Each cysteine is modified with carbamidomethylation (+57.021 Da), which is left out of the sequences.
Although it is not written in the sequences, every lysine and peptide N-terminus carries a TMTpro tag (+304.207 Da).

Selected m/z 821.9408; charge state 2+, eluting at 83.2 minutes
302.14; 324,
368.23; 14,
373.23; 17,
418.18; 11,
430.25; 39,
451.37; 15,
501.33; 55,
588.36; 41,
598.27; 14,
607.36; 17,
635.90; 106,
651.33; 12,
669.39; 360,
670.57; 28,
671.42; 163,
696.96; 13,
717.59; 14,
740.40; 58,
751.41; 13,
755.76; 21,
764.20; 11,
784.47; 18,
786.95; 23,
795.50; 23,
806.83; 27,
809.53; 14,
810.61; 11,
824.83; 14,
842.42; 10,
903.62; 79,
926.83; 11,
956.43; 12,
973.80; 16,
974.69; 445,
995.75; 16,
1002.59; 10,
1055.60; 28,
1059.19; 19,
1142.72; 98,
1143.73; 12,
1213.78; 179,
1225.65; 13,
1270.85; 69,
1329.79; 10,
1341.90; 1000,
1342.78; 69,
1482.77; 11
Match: VALEWAPAAGAPEG - near certain
Modified residues: only the fixed ones; Elemental formula: C69[13C]7H116N16[15N]2O22; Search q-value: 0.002; Protein match: Uncharacterized protein (DEJ46_32425, A0A5P2AYY1); Residues: 288-301; Taxon: Streptomyces venezuelae; Observed mass: 1641.867 Da; Residues the ladder does not order: V1-L3, E4-W5, P7-A8, P12-G14
Labelled peaks:
m/z 1341.90: b11
m/z 974.69: b6
m/z 669.39: y8
m/z 302.14: y3
m/z 1213.78: b9
m/z 1142.72: b8
m/z 903.62: b5
m/z 1342.78: b11 iso1
m/z 1270.85: b10
m/z 740.40: y9
m/z 501.33: y6
m/z 588.36: b3
m/z 430.25: y5
m/z 670.57: y8 iso1
m/z 1055.60: y11
m/z 373.23: y4
m/z 1143.73: b8 iso1

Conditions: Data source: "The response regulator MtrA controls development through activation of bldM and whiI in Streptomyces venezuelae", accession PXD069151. The sample derives from Streptomyces venezuelae. The sample: strain: NRRL B-65442; material: mycelium from agar colonies; time: 5 days; mixed channels: wild type and mtrA deletion, each on MYM agar and R2YE agar; genome: NZ_CP018074.1. The digestion used trypsin. These are CID spectra acquired on Orbitrap Eclipse. The fragment scans are low resolution (about ±0.5 m/z).